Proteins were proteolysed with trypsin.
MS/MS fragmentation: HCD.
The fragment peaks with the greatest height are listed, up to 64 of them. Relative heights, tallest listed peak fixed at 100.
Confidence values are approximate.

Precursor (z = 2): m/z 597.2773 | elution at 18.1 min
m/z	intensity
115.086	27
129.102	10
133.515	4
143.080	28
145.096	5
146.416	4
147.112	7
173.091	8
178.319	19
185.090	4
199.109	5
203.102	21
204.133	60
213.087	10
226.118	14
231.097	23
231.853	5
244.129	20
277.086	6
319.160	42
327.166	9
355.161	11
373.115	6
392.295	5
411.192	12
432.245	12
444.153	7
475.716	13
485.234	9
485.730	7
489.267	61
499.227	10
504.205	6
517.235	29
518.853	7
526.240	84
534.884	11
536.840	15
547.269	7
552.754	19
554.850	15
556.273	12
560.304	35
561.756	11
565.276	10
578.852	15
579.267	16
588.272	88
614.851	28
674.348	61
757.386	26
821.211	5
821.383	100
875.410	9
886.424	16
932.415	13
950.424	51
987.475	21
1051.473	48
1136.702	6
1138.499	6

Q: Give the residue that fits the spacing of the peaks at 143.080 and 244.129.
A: Observed 101.049, residue mass 101.048, matched to threonine (T).

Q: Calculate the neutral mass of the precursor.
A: The m/z less the proton mass (1.00728), all multiplied by 2, is 1192.540 Da.

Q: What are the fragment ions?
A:
a2 115.086
y1-H2O 129.102
b2 143.080
internal AT-CO 145.096
y1 147.112
internal AT 173.091
internal TE-CO 203.102
y2 204.133
internal TE-H2O 213.087
b3-H2O 226.118
internal TE 231.097
b3 244.129
internal EM[Oxidation] 277.086
y3 319.160
b4-H2O 355.161
y8^2+ 411.192
y4 432.245
y9^2+ 475.716
y5 489.267
y10-H2O^2+ 517.235
y10^2+ 526.240
y11-H2O^2+ 552.754
y6 560.304
y11^2+ 561.756
parent-CH4SO^2+ 565.276
parent-H2O^2+ 588.272
y7 674.348
y8-CH4SO 757.386
y8 821.383
y9-CH4SO 886.424
y9-H2O 932.415
y9 950.424
y10-CH4SO 987.475
y10 1051.473

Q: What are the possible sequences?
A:
1. AATEM[Oxidation]NAGLDGK | 99%

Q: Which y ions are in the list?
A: y1, y2, y3, y4, y5, y6, y7, y8, y9, y10 and y11.

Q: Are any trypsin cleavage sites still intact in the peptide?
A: Count: 0.

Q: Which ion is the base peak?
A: Ion y8 is the peak at m/z 821.383: the last 8 residues (MNAGLDGK), charge 1+.

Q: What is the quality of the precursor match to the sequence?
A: Taking 597.2770 as the calculated m/z, the error equals +0.5 ppm.